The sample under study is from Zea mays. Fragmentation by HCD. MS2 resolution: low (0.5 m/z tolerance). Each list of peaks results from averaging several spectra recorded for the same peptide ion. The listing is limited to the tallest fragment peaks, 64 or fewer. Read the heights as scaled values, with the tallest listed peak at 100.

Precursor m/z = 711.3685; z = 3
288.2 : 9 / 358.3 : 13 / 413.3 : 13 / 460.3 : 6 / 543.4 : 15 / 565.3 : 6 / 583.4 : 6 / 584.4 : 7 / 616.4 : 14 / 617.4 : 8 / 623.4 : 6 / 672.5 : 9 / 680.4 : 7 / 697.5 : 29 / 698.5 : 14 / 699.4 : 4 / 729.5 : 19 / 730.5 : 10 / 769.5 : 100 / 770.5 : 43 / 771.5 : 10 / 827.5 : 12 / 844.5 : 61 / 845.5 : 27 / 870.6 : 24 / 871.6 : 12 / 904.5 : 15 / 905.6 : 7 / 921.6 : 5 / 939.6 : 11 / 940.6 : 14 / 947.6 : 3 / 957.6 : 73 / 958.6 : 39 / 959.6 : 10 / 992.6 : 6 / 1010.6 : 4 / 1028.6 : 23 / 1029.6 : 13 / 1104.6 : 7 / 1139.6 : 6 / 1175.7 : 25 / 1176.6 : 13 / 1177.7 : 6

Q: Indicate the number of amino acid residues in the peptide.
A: 19 residues.

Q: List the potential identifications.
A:
#1 DLKPENFLFASTPEDAPLK	99%

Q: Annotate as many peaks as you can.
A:
* 543.4 = y5
* 565.3 = b5-H2O
* 583.4 = b5
* 672.5 = y6
* 680.4 = b6-NH3
* 697.5 = b6
* 698.5 = b6 13C
* 769.5 = y7
* 770.5 = y7 13C
* 827.5 = b7-NH3
* 844.5 = b7
* 845.5 = b7 13C
* 870.6 = y8
* 871.6 = y8 13C
* 939.6 = b8-H2O or y9-H2O
* 940.6 = b8-NH3
* 957.6 = y9 or b8
* 1010.6 = y10-H2O
* 1028.6 = y10
* 1029.6 = y10 13C
* 1104.6 = b9
* 1175.7 = y11 or b10

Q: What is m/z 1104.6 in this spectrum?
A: m/z 1104.6 is due to b9, that is, the first 9 residues (DLKPENFLF), charge 1+.

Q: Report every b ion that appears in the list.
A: b5, b6, b7 and b9.

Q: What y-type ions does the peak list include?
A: y5, y6, y7, y8 and y10.

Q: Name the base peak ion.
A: The peak at m/z 769.5 belongs to y7, i.e. the last 7 residues (PEDAPLK), charge 1+.